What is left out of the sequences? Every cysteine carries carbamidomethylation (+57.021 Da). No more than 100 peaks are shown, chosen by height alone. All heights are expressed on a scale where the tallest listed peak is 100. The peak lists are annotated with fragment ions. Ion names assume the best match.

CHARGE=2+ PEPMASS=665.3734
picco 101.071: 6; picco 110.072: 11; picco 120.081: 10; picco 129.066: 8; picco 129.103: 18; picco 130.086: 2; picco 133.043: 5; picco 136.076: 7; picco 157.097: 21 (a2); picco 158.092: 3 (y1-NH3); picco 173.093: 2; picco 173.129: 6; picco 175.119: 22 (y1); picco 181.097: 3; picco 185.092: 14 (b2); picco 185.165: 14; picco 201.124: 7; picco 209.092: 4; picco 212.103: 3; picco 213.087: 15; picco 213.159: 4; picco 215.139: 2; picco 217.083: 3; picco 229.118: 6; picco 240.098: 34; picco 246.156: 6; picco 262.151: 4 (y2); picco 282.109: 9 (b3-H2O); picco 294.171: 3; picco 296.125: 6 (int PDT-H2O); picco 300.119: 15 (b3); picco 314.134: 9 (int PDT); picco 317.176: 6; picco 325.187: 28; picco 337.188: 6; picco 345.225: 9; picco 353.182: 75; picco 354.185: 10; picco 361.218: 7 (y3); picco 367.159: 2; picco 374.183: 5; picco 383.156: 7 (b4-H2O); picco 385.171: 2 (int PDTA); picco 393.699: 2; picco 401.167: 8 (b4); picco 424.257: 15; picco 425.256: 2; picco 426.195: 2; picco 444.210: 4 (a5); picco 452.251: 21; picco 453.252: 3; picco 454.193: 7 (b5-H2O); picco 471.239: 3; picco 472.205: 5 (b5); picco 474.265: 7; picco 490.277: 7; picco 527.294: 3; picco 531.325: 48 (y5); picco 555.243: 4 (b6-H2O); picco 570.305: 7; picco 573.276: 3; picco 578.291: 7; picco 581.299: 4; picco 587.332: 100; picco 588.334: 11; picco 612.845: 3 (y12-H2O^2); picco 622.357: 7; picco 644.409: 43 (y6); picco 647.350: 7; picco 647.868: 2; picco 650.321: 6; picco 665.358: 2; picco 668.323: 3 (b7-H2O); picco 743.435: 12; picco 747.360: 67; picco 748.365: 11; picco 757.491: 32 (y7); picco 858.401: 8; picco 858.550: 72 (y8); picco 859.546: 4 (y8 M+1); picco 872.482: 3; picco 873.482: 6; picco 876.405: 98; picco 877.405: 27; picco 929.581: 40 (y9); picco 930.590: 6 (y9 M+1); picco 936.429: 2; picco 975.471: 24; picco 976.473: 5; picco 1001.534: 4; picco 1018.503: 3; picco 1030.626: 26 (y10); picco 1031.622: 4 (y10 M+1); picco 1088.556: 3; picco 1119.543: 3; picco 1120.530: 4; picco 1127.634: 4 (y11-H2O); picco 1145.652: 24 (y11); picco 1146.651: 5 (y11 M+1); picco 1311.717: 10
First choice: SPDTATLLGIVSR - very strong
Modifications: none; Monoisotopic mass: 1328.7300 Da; Bonds covered: 10 of 12; Neutral mass: 1328.732 Da; Residues whose order the peaks leave open: S1-P2, G9-I10

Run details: The sample originates from Drosophila melanogaster. Recorded for this sample: strain: w1118; material: sperm from seminal vesicles; time: 7 days old; medium: cornmeal medium. Proteolytic enzyme: trypsin. Spectra from Q Exactive.